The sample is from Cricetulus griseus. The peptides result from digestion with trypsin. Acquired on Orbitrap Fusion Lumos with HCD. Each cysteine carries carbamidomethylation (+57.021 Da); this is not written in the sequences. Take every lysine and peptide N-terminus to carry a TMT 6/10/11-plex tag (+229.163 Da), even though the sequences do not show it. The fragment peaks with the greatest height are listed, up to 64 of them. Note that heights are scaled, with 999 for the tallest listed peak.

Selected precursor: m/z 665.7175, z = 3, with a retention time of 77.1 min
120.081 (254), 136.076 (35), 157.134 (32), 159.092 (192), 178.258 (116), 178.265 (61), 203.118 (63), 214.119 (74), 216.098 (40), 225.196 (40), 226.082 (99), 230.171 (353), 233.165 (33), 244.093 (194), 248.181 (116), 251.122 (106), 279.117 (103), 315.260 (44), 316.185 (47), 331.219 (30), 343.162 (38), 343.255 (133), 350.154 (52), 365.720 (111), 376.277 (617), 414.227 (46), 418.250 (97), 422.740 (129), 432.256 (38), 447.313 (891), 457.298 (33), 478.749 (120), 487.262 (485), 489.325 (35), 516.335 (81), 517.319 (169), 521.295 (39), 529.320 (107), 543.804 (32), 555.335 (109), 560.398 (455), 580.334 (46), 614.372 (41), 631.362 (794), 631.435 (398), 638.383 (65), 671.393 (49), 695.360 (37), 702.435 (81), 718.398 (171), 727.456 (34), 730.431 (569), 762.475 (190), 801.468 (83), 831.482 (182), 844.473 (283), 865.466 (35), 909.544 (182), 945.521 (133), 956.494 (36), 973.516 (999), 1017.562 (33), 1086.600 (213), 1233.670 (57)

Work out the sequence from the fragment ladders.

Neutral precursor mass: 1994.131 Da, from m/z 665.7175 at charge 3+.

y-ion series, C-terminus onward, starting at 19.018 (water plus a proton):
y1 376.277: +357.259 = K(+229.16)
y2 447.313: +71.036 = A
y3 560.398: +113.085 = L/I
y4 631.435: +71.037 = A
y5 762.475: +131.040 = M
y6 909.544: +147.069 = F
The gap from the last y ion to the whole peptide (MH+) is 1085.59, which corresponds to an unresolved gap

For the b series, read from the N-terminus and start from a proton (1.007):
b1 331.219: +330.212 = T with the terminal +229.16
b2 418.250: +87.031 = S
b3 517.319: +99.069 = V
b4 631.362: +114.043 = N
b5 730.431: +99.069 = V
b6 844.473: +114.042 = N
b7 973.516: +129.043 = E
b8 1086.600: +113.084 = L/I
b9 1233.670: +147.070 = F

The peptide comes out as TSVNVNEIFMAIAK, calculated mass 1994.128 Da. These steps cannot tell L from I.

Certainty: confident
Annotation:
120.081,immonium F
214.119,internal VN
216.098,internal NE-28
226.082,internal NE-18
230.171,intact tag
244.093,internal NE
251.122,internal FM-28
279.117,internal FM
331.219,b1
343.162,internal VNE
350.154,internal FMA
376.277,y1
418.250,b2
447.313,y2
489.325,a3
517.319,b3
560.398,y3
631.362,b4
631.435,y4
702.435,a5
730.431,b5
762.475,y5
844.473,b6
909.544,y6
945.521,a7
956.494,b7-17
973.516,b7
1086.600,b8
1233.670,b9